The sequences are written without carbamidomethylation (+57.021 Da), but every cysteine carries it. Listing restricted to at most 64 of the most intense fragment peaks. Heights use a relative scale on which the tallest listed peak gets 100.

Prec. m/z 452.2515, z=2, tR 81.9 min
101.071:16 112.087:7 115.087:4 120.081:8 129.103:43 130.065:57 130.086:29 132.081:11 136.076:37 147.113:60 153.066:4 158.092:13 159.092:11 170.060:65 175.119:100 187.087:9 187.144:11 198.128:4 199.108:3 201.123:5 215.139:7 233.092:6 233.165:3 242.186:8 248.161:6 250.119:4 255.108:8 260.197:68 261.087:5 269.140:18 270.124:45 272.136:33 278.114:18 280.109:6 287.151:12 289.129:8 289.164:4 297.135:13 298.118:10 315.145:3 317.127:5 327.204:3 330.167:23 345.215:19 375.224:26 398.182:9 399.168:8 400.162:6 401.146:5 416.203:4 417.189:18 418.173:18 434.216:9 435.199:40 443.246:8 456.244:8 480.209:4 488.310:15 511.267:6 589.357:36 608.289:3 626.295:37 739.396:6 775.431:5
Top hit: QWTLDLK
Certainty: almost certain
Elemental formula: C42H66N10O12
Precursor mass error: +2.5 ppm
From protein: Peroxisomal multifunctional enzyme type 2 (101745499, A0A8R2AN00)
Position in protein: 650-656
Taxon: Bombyx mori
Neutral mass: 902.488 Da
Order not fixed by the main ion series: none
Peak labels:
  101.071 a1
  129.103 y1-H2O
  130.086 y1-NH3
  147.113 y1
  159.092 imm W
  242.186 y2-H2O
  260.197 y2
  287.151 a2
  297.135 b2-H2O
  298.118 b2-NH3
  315.145 b2
  330.167 internal TLD
  375.224 y3
  398.182 b3-H2O
  399.168 b3-NH3
  443.246 prec-H2O^2
  488.310 y4
  511.267 b4-H2O
  589.357 y5
  626.295 b5-H2O
  775.431 y6

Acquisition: Organism of origin: Bombyx mori. Conditions of this sample: material: whole animal; time: egg, freshly laid (white); stage: egg. The enzyme used for digestion was trypsin. Acquired on Orbitrap Exploris 480 with HCD.